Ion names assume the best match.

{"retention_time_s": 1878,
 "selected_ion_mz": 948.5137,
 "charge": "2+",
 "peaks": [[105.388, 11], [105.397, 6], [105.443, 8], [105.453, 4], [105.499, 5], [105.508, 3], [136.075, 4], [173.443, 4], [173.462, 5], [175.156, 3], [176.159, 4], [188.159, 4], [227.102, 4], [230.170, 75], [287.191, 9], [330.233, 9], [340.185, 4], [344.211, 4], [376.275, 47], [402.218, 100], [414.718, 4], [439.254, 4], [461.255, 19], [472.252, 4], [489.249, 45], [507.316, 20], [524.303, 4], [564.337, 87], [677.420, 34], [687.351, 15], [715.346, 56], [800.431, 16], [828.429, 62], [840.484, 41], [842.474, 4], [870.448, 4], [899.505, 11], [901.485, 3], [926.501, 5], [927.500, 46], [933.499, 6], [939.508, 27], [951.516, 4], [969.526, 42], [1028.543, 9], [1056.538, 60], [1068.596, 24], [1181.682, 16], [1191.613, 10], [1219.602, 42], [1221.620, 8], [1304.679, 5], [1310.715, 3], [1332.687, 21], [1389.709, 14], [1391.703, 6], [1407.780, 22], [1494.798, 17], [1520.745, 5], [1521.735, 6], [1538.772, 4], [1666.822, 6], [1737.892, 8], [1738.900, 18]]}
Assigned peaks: y1 (376.28); y2 (507.32); y3 (564.34); y4 (677.42); y5 (840.48); y6 (969.53); y7 (1068.60); y8 (1181.68); y9 (1310.72); y10 (1407.78); y11 (1494.80); b1 (287.19); b2 (402.22); b3 (489.25); b5 (715.35); b6 (828.43); b7 (927.50); b8 (1056.54); b9 (1219.60); b10 (1332.69); b11 (1389.71); b12 (1520.75); y6-H2O (951.52); a3 (461.26); a5 (687.35); a6 (800.43); a7 (899.51); a8 (1028.54); a9 (1191.61); p-H2O++ (939.51); int PE (227.10); int PEL (340.19); int PELV (439.25); immonium Y (136.08); whole tag (230.17); b12 isotope (1521.74)
Proposed sequence: [TMT6plex]-GDSPELVEYIGMK[TMT6plex]
Estimated confidence: 99%
Chemical formula: C79[13C]8H140N16[15N]2O26S
Calculated mass: 1895.0116 Da
Precursor error: +0.7 ppm
Bonds covered: 12 of 12
Observed mass: 1895.013 Da
Order not shown by the fragments: none

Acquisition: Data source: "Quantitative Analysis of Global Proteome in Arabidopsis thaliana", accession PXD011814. Species of origin: Arabidopsis thaliana. Experimental condition: material: seedling. Digestion was done with trypsin. Setup: Q Exactive, HCD.